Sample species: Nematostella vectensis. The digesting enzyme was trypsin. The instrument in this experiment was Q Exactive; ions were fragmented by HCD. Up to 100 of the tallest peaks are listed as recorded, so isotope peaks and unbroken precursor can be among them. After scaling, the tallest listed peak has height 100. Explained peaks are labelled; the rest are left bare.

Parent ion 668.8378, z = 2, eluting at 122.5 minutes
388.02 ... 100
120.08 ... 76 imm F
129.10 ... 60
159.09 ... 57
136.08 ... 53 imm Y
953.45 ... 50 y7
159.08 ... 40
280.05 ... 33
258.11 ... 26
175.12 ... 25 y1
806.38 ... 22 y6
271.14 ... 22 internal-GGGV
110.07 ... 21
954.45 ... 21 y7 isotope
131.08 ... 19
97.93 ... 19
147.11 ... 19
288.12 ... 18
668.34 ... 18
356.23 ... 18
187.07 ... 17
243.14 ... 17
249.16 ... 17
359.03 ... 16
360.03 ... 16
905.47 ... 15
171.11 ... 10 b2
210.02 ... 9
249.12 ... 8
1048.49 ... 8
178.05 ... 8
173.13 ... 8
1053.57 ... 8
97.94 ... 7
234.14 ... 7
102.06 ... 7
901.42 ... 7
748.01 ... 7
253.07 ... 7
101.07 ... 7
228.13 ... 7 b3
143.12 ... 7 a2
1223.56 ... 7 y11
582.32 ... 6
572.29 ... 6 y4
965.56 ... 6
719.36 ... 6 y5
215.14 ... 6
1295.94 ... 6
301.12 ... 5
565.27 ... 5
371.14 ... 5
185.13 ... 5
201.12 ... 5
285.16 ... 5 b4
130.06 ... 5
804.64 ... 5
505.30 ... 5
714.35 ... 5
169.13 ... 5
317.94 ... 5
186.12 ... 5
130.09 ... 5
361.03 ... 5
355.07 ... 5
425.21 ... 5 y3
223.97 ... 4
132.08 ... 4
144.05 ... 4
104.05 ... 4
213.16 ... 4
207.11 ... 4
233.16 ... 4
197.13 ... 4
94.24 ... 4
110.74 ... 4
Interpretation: LGGGVFSFFSYR (0.99)
Elemental formula: C65H89N15O16 | Precursor mass error: -0.1 ppm | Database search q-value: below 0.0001 | Protein: Presequence protease, mitochondrial (NEMVEDRAFT_v1g88690, A7RPA0) | Location: 873-884 | Order taken from the database: S10-Y11